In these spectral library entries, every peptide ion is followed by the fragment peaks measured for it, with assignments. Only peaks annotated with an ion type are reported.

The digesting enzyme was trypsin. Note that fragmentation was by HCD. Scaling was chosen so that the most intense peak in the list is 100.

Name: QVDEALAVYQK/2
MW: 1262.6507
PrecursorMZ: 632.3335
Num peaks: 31
147.112 40 y1+
185.127 6 internal AL
200.139 87 a2+
210.123 24 b2-H2O+
211.107 24 b2-NH3+
217.081 8 internal DE-CO
228.134 20 b2+
245.076 65 internal DE
257.161 32 y2-H2O+
258.144 56 y2-NH3+
275.170 31 y2+
292.129 38 internal YQ
316.113 56 internal DEA
325.151 17 b3-H2O+
326.134 27 b3-NH3+
429.198 8 internal DEAL
438.234 100 y3+
454.194 10 b4-H2O+
455.178 34 b4-NH3+
525.232 20 b5-H2O+
526.218 25 b5-NH3+
537.301 43 y4+
608.337 82 y5+
623.326 39 precursor-H2O++
638.312 27 b6-H2O+
709.348 59 b7-H2O+
721.425 59 y6+
792.462 58 y7+
921.502 8 y8+
971.478 10 b9-H2O+
1036.527 53 y9+
Match confidence: high, 99%